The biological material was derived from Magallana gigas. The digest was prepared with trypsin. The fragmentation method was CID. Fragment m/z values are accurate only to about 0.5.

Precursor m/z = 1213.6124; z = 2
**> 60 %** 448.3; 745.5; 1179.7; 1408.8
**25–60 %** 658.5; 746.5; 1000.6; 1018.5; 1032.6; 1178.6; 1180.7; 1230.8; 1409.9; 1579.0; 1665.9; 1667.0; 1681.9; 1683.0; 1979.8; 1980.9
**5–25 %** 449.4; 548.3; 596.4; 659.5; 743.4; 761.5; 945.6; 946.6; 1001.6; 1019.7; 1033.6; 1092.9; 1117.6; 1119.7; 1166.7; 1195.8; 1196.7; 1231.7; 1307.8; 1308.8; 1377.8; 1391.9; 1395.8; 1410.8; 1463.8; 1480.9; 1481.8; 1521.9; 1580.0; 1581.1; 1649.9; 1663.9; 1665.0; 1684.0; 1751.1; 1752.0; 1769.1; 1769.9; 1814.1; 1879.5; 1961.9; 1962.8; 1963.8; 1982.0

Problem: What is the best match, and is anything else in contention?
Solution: ELQNEFSGITQFSSLSPIPGFK
Posterior probability: 99%

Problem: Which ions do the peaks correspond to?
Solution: 448.3 y4 | 449.4 y4 iso1 | 596.4 b5-H2O | 658.5 y6 | 743.4 b6-H2O | 745.5 y7 | 746.5 y7 iso1 | 761.5 b6 or y14(2+) | 945.6 y9 | 1000.6 b9-H2O | 1018.5 b9 | 1019.7 b9 iso1 | 1032.6 y10 | 1033.6 y10 iso1 | 1092.9 y20(2+) | 1179.7 y11 | 1180.7 y11 iso1 | 1307.8 y12 | 1308.8 y12 iso1 | 1377.8 b12-NH3 | 1408.8 y13 | 1409.9 y13 iso1 | 1463.8 b13-H2O | 1481.8 b13 | 1521.9 y14 | 1579.0 y15 | 1580.0 y15 iso1 | 1663.9 b15-H2O | 1665.9 y16 | 1667.0 y16 iso1 | 1681.9 b15 | 1683.0 b15 iso1 | 1961.9 b18-NH3 | 1962.8 b18-NH3 iso1

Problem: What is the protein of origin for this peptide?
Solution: Malonyl-CoA decarboxylase, mitochondrial (A0A8W8J6I6), residues 330 to 351 (other genes whose proteins hold it: 2).